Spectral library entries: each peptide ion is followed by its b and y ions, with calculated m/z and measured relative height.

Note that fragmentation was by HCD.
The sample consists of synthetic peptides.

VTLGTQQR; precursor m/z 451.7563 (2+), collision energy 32
'175.119','7' [y1]
'201.123','25' [b2]
'266.646','2' [y4^2+]
'303.178','5' [y2]
'351.698','4' [y6^2+]
'431.236','7' [y3]
'532.284','14' [y4]
'589.305','100' [y5]
'702.389','93' [y6]
'803.437','33' [y7]

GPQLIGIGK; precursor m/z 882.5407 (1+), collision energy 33
'147.113','3' [y1]
'155.081','5' [b2]
'204.134','24' [y2]
'283.140','65' [b3]
'317.218','10' [y3]
'374.240','90' [y4]
'396.224','100' [b4]
'487.324','50' [y5]
'509.308','31' [b5]
'566.330','56' [b6]
'600.408','27' [y6]
'679.414','30' [b7]
'728.466','2' [y7]
'736.435','6' [b8]
'825.519','3' [y8]

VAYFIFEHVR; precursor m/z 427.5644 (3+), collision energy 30
'171.113','23' [b2]
'175.119','17' [y1]
'206.127','4' [y3^2+]
'274.187','8' [y2]
'334.176','2' [b3]
'344.182','14' [y5^2+]
'400.724','16' [y6^2+]
'411.246','23' [y3]
'474.259','18' [y7^2+]
'540.289','31' [y4]
'555.790','5' [y8^2+]
'591.309','2' [y9^2+]
'687.357','100' [y5]
'800.441','56' [y6]
'947.510','27' [y7]

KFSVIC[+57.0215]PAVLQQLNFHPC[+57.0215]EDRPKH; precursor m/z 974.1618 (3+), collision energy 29
'156.077','29' [y1]
'276.171','25' [b2]
'363.203','8' [b3]
'381.224','8' [y3]
'462.271','21' [b4]
'519.743','8' [y8^2+]
'537.326','25' [y4]
'575.355','29' [b5]
'588.272','17' [y9^2+]
'652.353','8' [y5]
'661.807','8' [y10^2+]
'686.376','8' [b12^2+]
'718.828','8' [y11^2+]
'735.386','29' [b6]
'775.370','8' [y12^2+]
'839.399','4' [y13^2+]
'873.474','8' [b15^2+]
'903.429','12' [y14^2+]
'942.003','17' [b16^2+]
'959.971','21' [y15^2+]
'1002.544','12' [b9]
'1009.505','12' [y16^2+]
'1038.479','100' [y8]
'1045.023','4' [y17^2+]
'1093.550','100' [y18^2+]
'1115.628','8' [b10]
'1173.565','79' [y19^2+]
'1175.537','21' [y9]
'1230.107','29' [y20^2+]
'1279.641','8' [y21^2+]
'1322.606','4' [y10]
'1323.157','25' [y22^2+]
'1396.692','12' [y23^2+]
'1436.649','4' [y11]

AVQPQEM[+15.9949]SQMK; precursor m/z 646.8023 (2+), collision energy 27
'147.113','5' [y1]
'171.113','20' [b2]
'278.153','3' [y2]
'299.171','27' [b3]
'493.244','6' [y4]
'497.720','41' [y8^2+]
'561.750','10' [y9^2+]
'640.279','5' [y5]
'769.322','7' [y6]
'897.380','3' [y7]
'994.433','100' [y8]
'1122.492','5' [y9]

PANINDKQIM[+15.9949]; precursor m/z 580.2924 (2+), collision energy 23
'166.053','94' [y1]
'169.097','47' [b2]
'279.137','37' [y2]
'283.140','52' [b3]
'396.224','42' [b4]
'407.196','9' [y3]
'441.227','12' [b8^2+]
'496.247','13' [y8^2+]
'497.769','33' [b9^2+]
'510.267','13' [b5]
'531.766','11' [y9^2+]
'535.291','20' [y4]
'625.294','23' [b6]
'650.318','23' [y5]
'753.389','16' [b7]
'764.361','100' [y6]
'877.445','36' [y7]
'881.448','33' [b8]
'991.488','97' [y8]
'994.532','72' [b9]
'1062.525','31' [y9]

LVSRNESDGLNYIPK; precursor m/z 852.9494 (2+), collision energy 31
'147.113','7' [y1]
'213.160','3' [b2]
'244.166','100' [y2]
'357.250','6' [y3]
'479.733','2' [b9^2+]
'520.313','1' [y4]
'536.275','5' [b10^2+]
'593.297','28' [b11^2+]
'674.828','29' [b12^2+]
'699.378','4' [b6]
'731.370','1' [b13^2+]
'786.410','3' [b7]
'804.461','7' [y7]
'901.437','19' [b8]
'958.459','5' [b9]
'1071.543','10' [b10]
'1185.586','26' [b11]
'1348.649','26' [b12]
'1461.733','56' [b13]

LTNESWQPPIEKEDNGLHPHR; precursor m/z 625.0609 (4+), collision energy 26
'175.119','10' [y1]
'215.139','15' [b2]
'273.648','4' [y4^2+]
'312.178','3' [y2]
'329.182','3' [b3]
'409.231','10' [y3]
'415.723','8' [y7^2+]
'514.599','2' [y13^3+]
'546.290','4' [y4]
'546.950','49' [y14^3+]
'601.805','3' [y10^2+]
'651.662','4' [y16^3+]
'666.326','4' [y11^2+]
'680.673','12' [y17^3+]
'723.687','4' [y18^3+]
'729.355','13' [b19^3+]
'761.702','19' [y19^3+]
'771.395','11' [y13^2+]
'795.384','4' [y20^3+]
'819.921','100' [y14^2+]
'830.438','2' [y7]
'859.394','3' [b7]
'883.950','7' [y15^2+]
'976.990','4' [y16^2+]
'1020.506','5' [y17^2+]
'1085.027','2' [y18^2+]

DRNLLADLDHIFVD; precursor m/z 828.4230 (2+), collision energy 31
'233.113','2' [y2]
'380.182','1' [y3]
'499.262','1' [b4]
'582.294','100' [b10^2+]
'612.346','3' [b5]
'630.325','5' [y5]
'638.836','56' [b11^2+]
'683.383','3' [b6]
'712.370','45' [b12^2+]
'761.904','19' [b13^2+]
'770.910','2' [y13^2+]
'798.410','10' [b7]
'858.436','2' [y7]
'911.495','4' [b8]
'1026.521','34' [b9]
'1163.580','10' [b10]
'1276.664','3' [b11]